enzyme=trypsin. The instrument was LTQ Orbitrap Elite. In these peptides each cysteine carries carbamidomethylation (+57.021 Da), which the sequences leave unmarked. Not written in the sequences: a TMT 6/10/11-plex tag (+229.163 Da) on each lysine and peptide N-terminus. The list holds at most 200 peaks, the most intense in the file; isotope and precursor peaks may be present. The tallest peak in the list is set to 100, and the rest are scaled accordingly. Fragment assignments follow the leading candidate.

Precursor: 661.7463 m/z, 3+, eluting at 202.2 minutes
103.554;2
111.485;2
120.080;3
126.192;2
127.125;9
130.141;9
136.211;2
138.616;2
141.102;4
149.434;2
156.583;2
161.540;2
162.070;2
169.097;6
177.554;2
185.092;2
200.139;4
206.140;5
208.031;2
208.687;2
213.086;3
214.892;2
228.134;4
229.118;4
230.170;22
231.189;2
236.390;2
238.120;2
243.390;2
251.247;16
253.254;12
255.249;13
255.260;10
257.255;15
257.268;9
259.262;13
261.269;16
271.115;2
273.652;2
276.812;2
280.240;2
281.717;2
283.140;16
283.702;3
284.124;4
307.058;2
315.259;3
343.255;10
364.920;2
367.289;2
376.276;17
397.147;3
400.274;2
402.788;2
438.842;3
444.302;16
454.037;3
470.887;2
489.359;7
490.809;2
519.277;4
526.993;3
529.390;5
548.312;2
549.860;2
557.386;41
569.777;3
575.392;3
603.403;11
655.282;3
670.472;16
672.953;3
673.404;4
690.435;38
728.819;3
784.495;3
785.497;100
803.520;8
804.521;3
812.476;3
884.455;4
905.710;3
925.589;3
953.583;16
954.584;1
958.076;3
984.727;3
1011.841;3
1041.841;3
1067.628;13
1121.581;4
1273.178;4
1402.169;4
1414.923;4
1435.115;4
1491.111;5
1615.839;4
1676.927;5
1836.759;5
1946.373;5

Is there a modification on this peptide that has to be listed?
No.

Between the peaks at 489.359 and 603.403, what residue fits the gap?
They sit 114.044 apart, and that matches asparagine (N) (residue mass 114.043).

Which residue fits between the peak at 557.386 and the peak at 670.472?
Subtraction gives 113.086, which matches the residue mass of leucine or isoleucine (L/I) (113.084).

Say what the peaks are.
376.276 (y1 +K) | 489.359 (y2 +L) | 603.403 (y3 +N) | 690.435 (y4 +S) | 803.520 (y5 +L) | 343.255 (b1 +L) | 444.302 (b2 +T) | 557.386 (b3 +L) | 670.472 (b4 +I) | 785.497 (b5 +D) | 953.583 (b7 +PA) | 1067.628 (b8 +N) | 673.404 (y4-NH3) | 812.476 (y13-NH3++) | 315.259 (a1) | 529.390 (a3) | 925.589 (a7) | 141.102 (internal PA-CO) | 169.097 (internal PA) | 185.092 (internal DP-CO) | 200.139 (internal NL-CO) | 213.086 (internal DP) | 228.134 (internal NL) | 229.118 (internal ID) | 283.140 (internal PAN) | 284.124 (internal DPA) | 230.170 (tag ion) | 127.125 (tag reporter) | 130.141 (tag reporter) | 804.521 (y5 M+1) | 954.584 (b7 M+1)

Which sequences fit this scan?
LTLIDPANLLSNLK (very strong, 99%)

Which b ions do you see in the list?
b1, b2, b3, b4, b5, b7 and b8.